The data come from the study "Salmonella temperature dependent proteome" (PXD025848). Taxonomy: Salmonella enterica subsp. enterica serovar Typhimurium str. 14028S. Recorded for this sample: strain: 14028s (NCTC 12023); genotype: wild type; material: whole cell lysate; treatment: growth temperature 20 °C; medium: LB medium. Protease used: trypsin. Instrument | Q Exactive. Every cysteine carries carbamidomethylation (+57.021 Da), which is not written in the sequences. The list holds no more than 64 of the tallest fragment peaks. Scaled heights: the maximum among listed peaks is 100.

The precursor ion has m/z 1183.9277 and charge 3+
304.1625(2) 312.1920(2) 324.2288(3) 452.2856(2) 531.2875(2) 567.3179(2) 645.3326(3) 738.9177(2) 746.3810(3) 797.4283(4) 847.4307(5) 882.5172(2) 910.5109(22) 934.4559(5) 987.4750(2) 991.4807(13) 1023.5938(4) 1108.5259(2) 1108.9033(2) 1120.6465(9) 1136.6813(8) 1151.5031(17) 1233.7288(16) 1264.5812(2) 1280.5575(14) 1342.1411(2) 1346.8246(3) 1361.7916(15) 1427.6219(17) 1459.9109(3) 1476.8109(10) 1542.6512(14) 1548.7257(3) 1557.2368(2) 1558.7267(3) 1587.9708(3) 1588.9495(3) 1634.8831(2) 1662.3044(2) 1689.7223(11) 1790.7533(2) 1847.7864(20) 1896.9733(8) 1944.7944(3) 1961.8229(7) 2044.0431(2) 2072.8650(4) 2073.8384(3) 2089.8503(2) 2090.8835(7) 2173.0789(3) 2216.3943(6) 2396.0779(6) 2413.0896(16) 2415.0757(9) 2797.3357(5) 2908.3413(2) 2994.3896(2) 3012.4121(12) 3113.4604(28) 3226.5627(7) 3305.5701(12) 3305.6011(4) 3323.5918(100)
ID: LIPITSQNRIPLLQN[+0.9840]GTFDFECGSTTNNLER
P(correct): 60%
Runners-up: LIPITSQNRIPLLQ[+0.9840]NGTFDFECGSTTNNLER (confidence 20%); LLPITSQNRIPLLQ[+0.9840]NGTFDFECGSTTNNLER (confidence 20%)
Labelled peaks, taking the likeliest candidate: 304.1625 is y2; 531.2875 is y4; 645.3326 is y5; 746.3810 is y6; 847.4307 is y7; 934.4559 is y8; 991.4807 is y9; 1151.5031 is y10; 1280.5575 is y11; 1427.6219 is y12; 1542.6512 is y13; 1689.7223 is y14; 1790.7533 is y15; 1847.7864 is y16; 2090.8835 is y18; 1342.1411 is y23++; 2797.3357 is y24; 3012.4121 is y26; 3113.4604 is y27; 1557.2368 is y27++; 3226.5627 is y28; 3323.5918 is y29; 1662.3044 is y29++; 324.2288 is b3; 1023.5938 is b9; 1136.6813 is b10; 1233.7288 is b11; 1346.8246 is b12; 1459.9109 is b13; 1587.9708 is b14; 1944.7944 is y17-H2O; 2072.8650 is y18-H2O; 2073.8384 is y18-NH3; 2396.0779 is y21-H2O; 2908.3413 is y25-NH3; 2994.3896 is y26-H2O; 1548.7257 is y27-NH3++; 3305.5701 is y29-H2O; 312.1920 is PIT internal; 452.2856 is PLLQ internal; 567.3179 is PLLQN[+0.9840] internal